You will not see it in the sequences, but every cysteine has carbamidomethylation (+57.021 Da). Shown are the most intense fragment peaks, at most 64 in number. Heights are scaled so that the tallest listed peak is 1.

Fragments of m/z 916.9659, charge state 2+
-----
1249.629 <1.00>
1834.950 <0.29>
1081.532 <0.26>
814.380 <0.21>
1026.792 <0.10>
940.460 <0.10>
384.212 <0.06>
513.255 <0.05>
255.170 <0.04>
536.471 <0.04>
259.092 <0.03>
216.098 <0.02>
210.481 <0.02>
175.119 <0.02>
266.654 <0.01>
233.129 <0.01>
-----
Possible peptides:
* [Formyl]-IIEEAPAPGLPEEFHR 0.40
* other 0.60
Neutral mass: 1831.917 Da
Ion assignments: 175.119 y1; 814.380 y6; 1081.532 y9; 1249.629 y11; 255.170 b2; 384.212 b3; 513.255 b4; 259.092 internal-EE

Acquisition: The sample originates from Chlamydomonas reinhardtii. Conditions of this sample: material: cells, membrane-enriched pellet; treatment: control (UV-B blocked); time: 16 h; medium: High Salt Medium. Peptides were generated by digestion with trypsin. Which instrument? Q Exactive HF.